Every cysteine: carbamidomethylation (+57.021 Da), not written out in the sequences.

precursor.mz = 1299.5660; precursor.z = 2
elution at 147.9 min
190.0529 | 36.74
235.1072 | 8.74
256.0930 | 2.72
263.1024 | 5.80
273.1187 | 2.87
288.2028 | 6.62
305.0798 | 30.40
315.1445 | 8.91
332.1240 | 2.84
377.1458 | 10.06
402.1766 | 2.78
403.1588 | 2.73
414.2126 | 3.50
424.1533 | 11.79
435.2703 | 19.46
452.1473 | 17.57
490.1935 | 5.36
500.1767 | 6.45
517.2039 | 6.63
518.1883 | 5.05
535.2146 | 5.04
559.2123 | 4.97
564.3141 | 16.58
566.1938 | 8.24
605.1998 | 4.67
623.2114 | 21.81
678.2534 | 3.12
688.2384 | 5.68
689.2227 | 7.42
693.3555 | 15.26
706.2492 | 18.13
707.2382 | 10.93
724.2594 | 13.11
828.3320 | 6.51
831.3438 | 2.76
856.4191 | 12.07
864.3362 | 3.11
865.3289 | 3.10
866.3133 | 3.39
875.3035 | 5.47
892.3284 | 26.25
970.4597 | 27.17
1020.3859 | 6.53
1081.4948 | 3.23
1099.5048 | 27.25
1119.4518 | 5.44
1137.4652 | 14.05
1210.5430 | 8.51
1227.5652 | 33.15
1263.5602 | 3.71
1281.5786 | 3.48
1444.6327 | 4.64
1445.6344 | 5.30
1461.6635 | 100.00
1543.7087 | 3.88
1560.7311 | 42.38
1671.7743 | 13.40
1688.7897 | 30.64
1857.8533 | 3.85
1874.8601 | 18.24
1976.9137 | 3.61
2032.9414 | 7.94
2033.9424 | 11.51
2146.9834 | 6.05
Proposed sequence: (+42.01)-M(+15.99)DFNGTWQVYAQENYEEFLR, 0.99
Mods: acetylation on the N-terminus and oxidation on M1
Molecular formula: C117H160N28O38S
Precursor error: +0.2 ppm
Explained intensity: 89%
Order not shown by the fragments: Y10-A11, L19-R20
Identified fragments: 190.0529 (b1); 235.1072 (internal-YA); 263.1024 (internal-DF); 273.1187 (internal-NGT); 288.2028 (y2); 305.0798 (b2); 315.1445 (internal-WQ); 377.1458 (internal-DFN); 414.2126 (internal-WQV); 424.1533 (a3); 435.2703 (y3); 452.1473 (b3); 535.2146 (internal-QENY); 559.2123 (b5-CH4SO); 564.3141 (y4); 566.1938 (b4); 605.1998 (b5-H2O); 623.2114 (b5); 693.3555 (y5); 706.2492 (b6-H2O); 707.2382 (b6-NH3); 724.2594 (b6); 856.4191 (y6); 892.3284 (b7-H2O); 970.4597 (y7); 1020.3859 (b8-H2O); 1081.4948 (y8-H2O); 1099.5048 (y8); 1119.4518 (b9-H2O); 1137.4652 (b9); 1210.5430 (y9-NH3); 1227.5652 (y9); 1281.5786 (y10-NH3); 1444.6327 (y11-NH3); 1445.6344 (y11-NH3+i); 1461.6635 (y11); 1543.7087 (y12-NH3); 1560.7311 (y12); 1671.7743 (y13-NH3); 1688.7897 (y13); 1857.8533 (y14-NH3); 1874.8601 (y14); 2032.9414 (y16); 2033.9424 (y16+i); 2146.9834 (y17)

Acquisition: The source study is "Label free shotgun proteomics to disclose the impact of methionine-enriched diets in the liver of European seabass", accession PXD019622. Source species: Dicentrarchus labrax. Sample conditions: material: liver; time: 85 days of feeding. Protein digestion was performed with trypsin. MS used: Q Exactive.